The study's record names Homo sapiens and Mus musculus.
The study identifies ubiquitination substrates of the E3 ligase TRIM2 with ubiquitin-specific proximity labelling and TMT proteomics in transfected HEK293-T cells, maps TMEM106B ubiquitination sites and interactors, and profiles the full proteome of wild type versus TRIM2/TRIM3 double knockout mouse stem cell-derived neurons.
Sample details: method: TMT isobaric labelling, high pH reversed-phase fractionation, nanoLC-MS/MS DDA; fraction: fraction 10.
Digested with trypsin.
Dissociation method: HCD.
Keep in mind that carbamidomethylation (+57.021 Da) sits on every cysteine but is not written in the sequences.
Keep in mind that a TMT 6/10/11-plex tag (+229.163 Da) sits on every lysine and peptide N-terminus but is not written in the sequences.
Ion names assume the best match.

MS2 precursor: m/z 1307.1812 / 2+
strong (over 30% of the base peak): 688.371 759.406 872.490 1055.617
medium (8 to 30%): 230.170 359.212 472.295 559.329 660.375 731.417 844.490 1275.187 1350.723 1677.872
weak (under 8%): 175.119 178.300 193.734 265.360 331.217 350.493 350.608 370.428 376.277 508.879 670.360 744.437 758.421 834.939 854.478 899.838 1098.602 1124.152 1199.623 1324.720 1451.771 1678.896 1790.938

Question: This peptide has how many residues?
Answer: It contains 23 residues.

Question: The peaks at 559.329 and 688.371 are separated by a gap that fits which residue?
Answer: Peak-to-peak difference 129.042; matches glutamate (E), residue mass 129.043.

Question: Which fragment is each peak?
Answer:
y1	175.119
tag ion	230.170
a1	331.217
b1	359.212
b2	472.295
b3	559.329
a4	660.375
b4-H2O	670.360
b4	688.371
a5	731.417
y8	744.437
b5	759.406
a6	844.490
b6-H2O	854.478
b6	872.490
y11	1055.617
b9	1199.623
parent-CH4SO^2+	1275.187
y17-CH4SO	1677.872

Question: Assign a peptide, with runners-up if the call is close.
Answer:
  ELSEALPETPM[Oxidation]DPITGVGVVASR: 0.99

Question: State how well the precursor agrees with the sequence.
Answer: That is an error of -3.5 ppm, since the calculated m/z is 1307.1858.

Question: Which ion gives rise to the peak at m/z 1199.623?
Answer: m/z 1199.623 is b9: the first 9 residues (ELSEALPET), charge 1+.

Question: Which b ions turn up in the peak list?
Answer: b1, b2, b3, b4, b5, b6 and b9.

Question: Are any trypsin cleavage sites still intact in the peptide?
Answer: The peptide contains none.